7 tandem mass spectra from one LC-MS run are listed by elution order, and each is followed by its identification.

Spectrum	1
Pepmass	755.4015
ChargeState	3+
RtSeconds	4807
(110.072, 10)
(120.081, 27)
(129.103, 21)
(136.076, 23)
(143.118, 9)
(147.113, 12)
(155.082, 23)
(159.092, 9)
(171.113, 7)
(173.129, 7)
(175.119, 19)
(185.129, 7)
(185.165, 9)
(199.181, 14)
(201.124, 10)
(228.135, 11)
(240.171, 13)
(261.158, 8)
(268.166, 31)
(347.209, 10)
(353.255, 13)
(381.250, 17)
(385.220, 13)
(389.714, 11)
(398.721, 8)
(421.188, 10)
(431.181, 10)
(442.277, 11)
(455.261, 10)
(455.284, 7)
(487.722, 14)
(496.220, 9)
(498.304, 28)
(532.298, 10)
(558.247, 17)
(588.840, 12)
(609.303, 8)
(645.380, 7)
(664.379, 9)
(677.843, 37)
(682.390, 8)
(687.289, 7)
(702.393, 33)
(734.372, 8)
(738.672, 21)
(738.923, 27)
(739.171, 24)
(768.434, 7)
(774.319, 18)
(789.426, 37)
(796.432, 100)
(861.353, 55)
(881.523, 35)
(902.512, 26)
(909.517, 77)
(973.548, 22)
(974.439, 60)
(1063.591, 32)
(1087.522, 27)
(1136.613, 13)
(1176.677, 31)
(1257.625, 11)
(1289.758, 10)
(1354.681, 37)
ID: RLDLPSNLPGLILSSEHC(cam)NK at M+1 [0.90]
Mods: carbamidomethylation on C18
Annotation: [(110.07, "imm(H)"), (129.10, "y_1-H2O"), (143.12, "internal-GL-CO"), (147.11, "y_1"), (155.08, "internal-PG"), (171.11, "internal-GL"), (173.13, "internal-LS-CO"), (201.12, "internal-LS"), (228.14, "internal-NL"), (261.16, "y_2"), (268.17, "internal-LPG"), (381.25, "internal-LPGL"), (385.22, "b_3"), (389.71, "b_7-H2O^2"), (398.72, "b_7^2"), (421.19, "y_3"), (431.18, "y_7^2"), (455.26, "b_8^2"), (487.72, "y_8^2"), (498.30, "b_4"), (532.30, "b_10^2"), (558.25, "y_4"), (588.84, "b_11^2"), (645.38, "b_12^2"), (664.38, "b_6-H2O"), (677.84, "y_12^2"), (682.39, "b_6"), (687.29, "y_5"), (768.43, "a_7"), (774.32, "y_6"), (796.43, "b_7"), (861.35, "y_7"), (881.52, "a_8"), (909.52, "b_8"), (974.44, "y_8"), (1063.59, "b_10"), (1087.52, "y_9"), (1176.68, "b_11"), (1257.63, "y_11"), (1289.76, "b_12"), (1354.68, "y_12")]

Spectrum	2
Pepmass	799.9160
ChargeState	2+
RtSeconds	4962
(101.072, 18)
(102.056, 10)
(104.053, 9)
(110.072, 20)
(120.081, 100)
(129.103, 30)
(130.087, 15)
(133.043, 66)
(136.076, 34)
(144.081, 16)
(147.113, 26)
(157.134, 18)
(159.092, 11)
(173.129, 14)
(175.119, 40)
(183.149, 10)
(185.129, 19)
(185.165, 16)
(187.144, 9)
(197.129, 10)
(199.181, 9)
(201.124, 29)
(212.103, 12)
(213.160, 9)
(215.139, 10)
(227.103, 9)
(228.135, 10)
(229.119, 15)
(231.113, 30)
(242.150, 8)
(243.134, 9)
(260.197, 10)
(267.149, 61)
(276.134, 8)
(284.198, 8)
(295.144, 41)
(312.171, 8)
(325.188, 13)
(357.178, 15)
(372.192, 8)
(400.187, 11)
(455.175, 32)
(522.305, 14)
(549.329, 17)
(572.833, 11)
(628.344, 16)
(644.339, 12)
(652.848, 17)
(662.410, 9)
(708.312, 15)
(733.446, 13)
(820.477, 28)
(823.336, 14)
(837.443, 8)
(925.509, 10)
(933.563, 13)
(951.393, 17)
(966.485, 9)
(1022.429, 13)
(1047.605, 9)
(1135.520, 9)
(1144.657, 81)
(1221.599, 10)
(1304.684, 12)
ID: FFC(cam)PNLSAISTTLK [0.99]
Mods: carbamidomethylation on C3
Annotation: [(120.08, "imm(F)"), (129.10, "y_1-H2O"), (130.09, "y_1-NH3"), (133.04, "imm(C(cam))"), (147.11, "y_1"), (157.13, "internal-AI-CO"), (173.13, "internal-LS-CO"), (185.13, "internal-AI"), (187.14, "internal-TL-CO"), (197.13, "internal-TL-H2O"), (201.12, "internal-LS"), (212.10, "internal-PN"), (215.14, "internal-TL"), (228.14, "internal-NL"), (260.20, "y_2"), (267.15, "a_2"), (295.14, "b_2"), (325.19, "internal-PNL"), (455.18, "b_3"), (549.33, "y_5"), (572.83, "y_11^2"), (644.34, "y_12-NH3^2"), (652.85, "y_12^2"), (662.41, "y_6"), (733.45, "y_7"), (820.48, "y_8"), (933.56, "y_9"), (1047.61, "y_10"), (1144.66, "y_11"), (1304.68, "y_12")]

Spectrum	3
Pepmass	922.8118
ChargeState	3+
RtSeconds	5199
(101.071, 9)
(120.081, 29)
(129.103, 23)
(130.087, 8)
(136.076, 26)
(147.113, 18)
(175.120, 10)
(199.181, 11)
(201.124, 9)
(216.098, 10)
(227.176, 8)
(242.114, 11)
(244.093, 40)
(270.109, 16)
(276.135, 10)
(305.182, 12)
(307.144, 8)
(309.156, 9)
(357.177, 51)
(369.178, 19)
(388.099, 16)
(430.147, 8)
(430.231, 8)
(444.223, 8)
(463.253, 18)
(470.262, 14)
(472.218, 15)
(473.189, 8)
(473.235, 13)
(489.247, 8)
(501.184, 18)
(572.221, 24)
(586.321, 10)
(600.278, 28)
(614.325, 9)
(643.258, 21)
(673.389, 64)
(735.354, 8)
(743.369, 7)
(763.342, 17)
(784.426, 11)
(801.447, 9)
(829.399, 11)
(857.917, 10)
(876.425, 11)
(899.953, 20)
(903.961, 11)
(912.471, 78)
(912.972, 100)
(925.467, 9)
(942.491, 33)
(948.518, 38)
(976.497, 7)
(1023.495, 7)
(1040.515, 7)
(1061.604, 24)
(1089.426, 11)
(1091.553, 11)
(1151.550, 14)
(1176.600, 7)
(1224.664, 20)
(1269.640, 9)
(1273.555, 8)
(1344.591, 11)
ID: NEILTSGNIPPNYQYIFQPISASAK at M+1 [0.90]
Mods: none
Annotation: [(101.07, "imm(Q)"), (120.08, "imm(F)"), (129.10, "y_1-H2O"), (130.09, "y_1-NH3"), (136.08, "imm(Y)"), (147.11, "y_1"), (199.18, "internal-IL-CO"), (201.12, "y_2-NH3"), (216.10, "a_2"), (227.18, "internal-IL"), (244.09, "b_2"), (276.14, "internal-FQ"), (305.18, "y_3"), (309.16, "internal-PPN"), (357.18, "b_3"), (463.25, "y_5"), (470.26, "b_4"), (472.22, "internal-PPNY"), (600.28, "internal-PPNYQ"), (673.39, "y_7"), (763.34, "internal-PPNYQY"), (784.43, "y_8-NH3"), (801.45, "y_8"), (829.40, "b_8"), (903.96, "y_16-NH3^2"), (912.47, "y_16^2"), (912.97, "y_16^2 isotope"), (925.47, "b_9-NH3"), (942.49, "b_9"), (948.52, "y_9"), (1061.60, "y_10"), (1224.66, "y_11")]

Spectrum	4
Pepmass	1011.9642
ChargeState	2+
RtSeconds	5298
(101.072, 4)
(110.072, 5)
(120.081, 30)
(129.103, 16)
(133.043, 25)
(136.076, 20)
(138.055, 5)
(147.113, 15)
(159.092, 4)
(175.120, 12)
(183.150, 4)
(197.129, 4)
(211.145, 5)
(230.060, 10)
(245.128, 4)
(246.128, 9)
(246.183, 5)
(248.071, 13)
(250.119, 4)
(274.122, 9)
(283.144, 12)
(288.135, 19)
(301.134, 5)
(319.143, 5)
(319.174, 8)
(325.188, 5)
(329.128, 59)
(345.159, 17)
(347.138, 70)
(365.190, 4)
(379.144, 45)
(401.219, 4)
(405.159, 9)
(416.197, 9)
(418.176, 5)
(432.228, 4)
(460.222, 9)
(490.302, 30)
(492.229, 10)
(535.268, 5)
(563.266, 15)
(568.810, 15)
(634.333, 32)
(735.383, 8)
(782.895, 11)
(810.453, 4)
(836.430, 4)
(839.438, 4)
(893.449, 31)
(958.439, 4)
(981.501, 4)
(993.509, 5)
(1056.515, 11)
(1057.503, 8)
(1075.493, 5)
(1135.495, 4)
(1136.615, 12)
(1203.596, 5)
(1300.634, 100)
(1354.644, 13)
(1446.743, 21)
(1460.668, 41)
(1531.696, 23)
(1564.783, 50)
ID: AFC(cam)LAC(cam)PFYGTTPFAGSR [0.99]
Mods: carbamidomethylation on C3 and carbamidomethylation on C6
Annotation: [(120.08, "imm(F)"), (133.04, "imm(C(cam))"), (136.08, "imm(Y)"), (175.12, "y_1"), (245.13, "y_2-NH3"), (246.13, "internal-C(cam)L-CO"), (274.12, "internal-C(cam)L"), (319.17, "y_3"), (329.13, "internal-AC(cam)P"), (345.16, "internal-C(cam)LA"), (379.14, "b_3"), (405.16, "internal-C(cam)PF"), (460.22, "internal-PFAGS"), (492.23, "b_4"), (535.27, "a_5"), (563.27, "b_5"), (634.33, "y_6"), (735.38, "y_7"), (836.43, "y_8"), (893.45, "y_9"), (1056.52, "y_10"), (1300.63, "y_12"), (1460.67, "y_13"), (1531.70, "y_14")]

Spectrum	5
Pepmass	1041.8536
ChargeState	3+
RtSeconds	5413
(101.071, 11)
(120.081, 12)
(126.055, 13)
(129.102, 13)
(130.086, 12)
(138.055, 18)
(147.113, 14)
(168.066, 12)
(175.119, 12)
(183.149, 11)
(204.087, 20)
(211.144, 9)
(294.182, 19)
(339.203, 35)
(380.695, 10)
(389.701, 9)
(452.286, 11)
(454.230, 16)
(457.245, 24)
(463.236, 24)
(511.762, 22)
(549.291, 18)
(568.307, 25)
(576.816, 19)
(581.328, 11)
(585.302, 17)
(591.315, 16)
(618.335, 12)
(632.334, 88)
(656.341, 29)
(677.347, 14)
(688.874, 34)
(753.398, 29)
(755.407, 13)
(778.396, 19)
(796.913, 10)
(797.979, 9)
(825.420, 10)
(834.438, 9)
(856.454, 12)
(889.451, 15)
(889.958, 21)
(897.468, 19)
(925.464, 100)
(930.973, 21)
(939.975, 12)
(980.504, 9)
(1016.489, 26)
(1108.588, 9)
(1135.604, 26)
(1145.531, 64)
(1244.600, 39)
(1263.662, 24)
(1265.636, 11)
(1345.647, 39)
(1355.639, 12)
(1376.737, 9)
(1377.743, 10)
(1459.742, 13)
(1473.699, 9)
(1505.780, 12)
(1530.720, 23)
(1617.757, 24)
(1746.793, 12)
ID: RPASHQTFPLQLESGQTVEC(cam)TVAQYFK at M+1 [0.90]
Mods: carbamidomethylation on C20
Annotation: [(101.07, "imm(Q)"), (120.08, "imm(F)"), (129.10, "y_1-H2O"), (130.09, "y_1-NH3"), (147.11, "y_1"), (183.15, "internal-PL-CO"), (211.14, "internal-PL"), (294.18, "y_2"), (339.20, "internal-PLQ"), (380.70, "b_7-H2O^2"), (389.70, "b_7^2"), (452.29, "internal-PLQL"), (454.23, "b_8-H2O^2"), (457.25, "y_3"), (463.24, "b_8^2"), (511.76, "b_9^2"), (549.29, "b_5"), (568.31, "b_10^2"), (581.33, "internal-PLQLE"), (585.30, "y_4"), (632.33, "b_11^2"), (656.34, "y_5"), (677.35, "b_6"), (688.87, "b_12^2"), (753.40, "b_13^2"), (755.41, "y_6"), (778.40, "b_7"), (796.91, "b_14^2"), (825.42, "b_15^2"), (856.45, "y_7"), (889.45, "b_16^2"), (889.96, "b_16^2 isotope"), (897.47, "a_8"), (925.46, "b_8"), (930.97, "b_17-H2O^2"), (939.98, "b_17^2"), (980.50, "b_18-H2O^2"), (1016.49, "y_8"), (1135.60, "b_10"), (1145.53, "y_9"), (1244.60, "y_10"), (1263.66, "b_11"), (1345.65, "y_11"), (1376.74, "b_12"), (1377.74, "b_12 isotope"), (1473.70, "y_12"), (1505.78, "b_13"), (1530.72, "y_13"), (1617.76, "y_14"), (1746.79, "y_15")]

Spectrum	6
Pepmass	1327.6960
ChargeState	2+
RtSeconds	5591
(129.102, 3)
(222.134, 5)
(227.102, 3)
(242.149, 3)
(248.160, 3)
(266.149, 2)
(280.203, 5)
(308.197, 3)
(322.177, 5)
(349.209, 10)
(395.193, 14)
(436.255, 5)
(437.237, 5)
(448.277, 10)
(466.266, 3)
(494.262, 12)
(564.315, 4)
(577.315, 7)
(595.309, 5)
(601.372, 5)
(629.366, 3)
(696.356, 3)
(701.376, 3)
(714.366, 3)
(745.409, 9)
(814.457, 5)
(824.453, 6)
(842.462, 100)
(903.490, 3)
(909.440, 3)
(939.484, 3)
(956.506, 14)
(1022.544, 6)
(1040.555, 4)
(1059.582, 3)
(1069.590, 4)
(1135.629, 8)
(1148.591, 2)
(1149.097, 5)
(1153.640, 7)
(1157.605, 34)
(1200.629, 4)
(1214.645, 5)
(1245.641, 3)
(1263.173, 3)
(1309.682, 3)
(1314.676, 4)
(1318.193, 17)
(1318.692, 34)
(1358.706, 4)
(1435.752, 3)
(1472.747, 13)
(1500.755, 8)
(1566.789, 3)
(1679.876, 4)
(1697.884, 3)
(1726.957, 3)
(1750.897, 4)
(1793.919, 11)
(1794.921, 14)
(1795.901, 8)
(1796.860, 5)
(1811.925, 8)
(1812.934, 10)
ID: EPLPPIQQHIWNMLNPPAEVTTK at M+1 [0.90]
Mods: none
Annotation: [(129.10, "y_1-H2O"), (227.10, "b_2"), (242.15, "internal-IQ"), (248.16, "y_2"), (266.15, "internal-PPA"), (308.20, "internal-PLP"), (322.18, "b_3-H2O"), (349.21, "y_3"), (395.19, "internal-PPAE"), (436.26, "internal-PPIQ"), (437.24, "b_4"), (448.28, "y_4"), (494.26, "internal-PPAEV"), (564.32, "internal-PPIQQ"), (577.32, "y_5"), (595.31, "internal-PPAEVT"), (629.37, "b_6-H2O"), (701.38, "internal-PPIQQH"), (745.41, "y_7"), (824.45, "y_8-H2O"), (842.46, "y_8"), (903.49, "b_8"), (939.48, "y_9-NH3"), (956.51, "y_9"), (1022.54, "b_9-H2O"), (1040.56, "b_9"), (1069.59, "y_10"), (1135.63, "b_10-H2O"), (1148.59, "y_20-H2O^2"), (1149.10, "y_20-NH3^2"), (1153.64, "b_10"), (1157.61, "y_20^2"), (1200.63, "y_11"), (1314.68, "y_12"), (1318.19, "precursor-H2O^2"), (1318.69, "precursor-NH3^2"), (1435.75, "b_12-H2O"), (1500.76, "y_13"), (1566.79, "b_13-H2O"), (1679.88, "b_14-H2O"), (1697.88, "b_14"), (1750.90, "y_15"), (1793.92, "b_15-H2O"), (1794.92, "b_15-H2O isotope"), (1811.93, "b_15"), (1812.93, "b_15 isotope")]

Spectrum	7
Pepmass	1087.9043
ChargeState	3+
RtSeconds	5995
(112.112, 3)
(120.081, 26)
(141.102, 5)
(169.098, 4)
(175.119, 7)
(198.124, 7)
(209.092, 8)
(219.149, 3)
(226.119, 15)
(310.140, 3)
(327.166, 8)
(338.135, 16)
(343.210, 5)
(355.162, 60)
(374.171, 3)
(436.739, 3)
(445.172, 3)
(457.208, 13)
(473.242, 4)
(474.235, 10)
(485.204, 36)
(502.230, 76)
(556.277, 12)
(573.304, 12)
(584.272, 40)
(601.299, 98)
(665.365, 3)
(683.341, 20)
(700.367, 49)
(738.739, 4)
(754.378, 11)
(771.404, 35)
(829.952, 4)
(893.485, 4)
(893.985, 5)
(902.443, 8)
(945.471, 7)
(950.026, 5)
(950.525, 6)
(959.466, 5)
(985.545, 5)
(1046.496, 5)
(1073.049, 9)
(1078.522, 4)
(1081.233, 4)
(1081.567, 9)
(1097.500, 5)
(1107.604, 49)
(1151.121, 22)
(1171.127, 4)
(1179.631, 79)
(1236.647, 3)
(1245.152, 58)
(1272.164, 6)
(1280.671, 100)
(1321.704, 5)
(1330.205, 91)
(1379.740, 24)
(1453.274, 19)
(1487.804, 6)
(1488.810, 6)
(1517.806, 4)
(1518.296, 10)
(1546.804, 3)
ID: (ac)-QGEFVVAMGSPFALQNTITSGIVSSAQRPAR [0.90]
Mods: acetylation on the N-terminus
Annotation: [(120.08, "imm(F)"), (141.10, "internal-PA-CO"), (169.10, "internal-PA"), (175.12, "y_1"), (343.21, "y_3"), (374.17, "internal-SSAQ"), (436.74, "y_8^2"), (665.37, "y_13^2"), (893.49, "y_17^2"), (893.99, "y_17^2 isotope"), (950.03, "y_18^2"), (950.53, "y_18^2 isotope"), (985.55, "y_19^2"), (1107.60, "y_21^2"), (1151.12, "y_22^2"), (1171.13, "y_23-NH3^2"), (1179.63, "y_23^2"), (1236.65, "y_24-NH3^2"), (1245.15, "y_24^2"), (1272.16, "y_25-NH3^2"), (1280.67, "y_25^2"), (1321.70, "y_26-NH3^2"), (1330.21, "y_26^2"), (1379.74, "y_27^2"), (1453.27, "y_28^2"), (1517.81, "y_29^2"), (1518.30, "y_29^2 isotope")]

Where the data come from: Sample: Homo sapiens. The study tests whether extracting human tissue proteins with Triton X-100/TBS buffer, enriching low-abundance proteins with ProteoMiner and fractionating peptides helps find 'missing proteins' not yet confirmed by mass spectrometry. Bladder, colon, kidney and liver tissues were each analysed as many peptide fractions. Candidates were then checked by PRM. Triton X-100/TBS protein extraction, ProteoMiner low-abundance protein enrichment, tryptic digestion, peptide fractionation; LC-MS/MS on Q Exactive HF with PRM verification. Conditions of this sample: material: kidney tissue; method: LC-MS/MS, Q Exactive HF. Proteins were subjected to digestion with trypsin. Frag. method: HCD.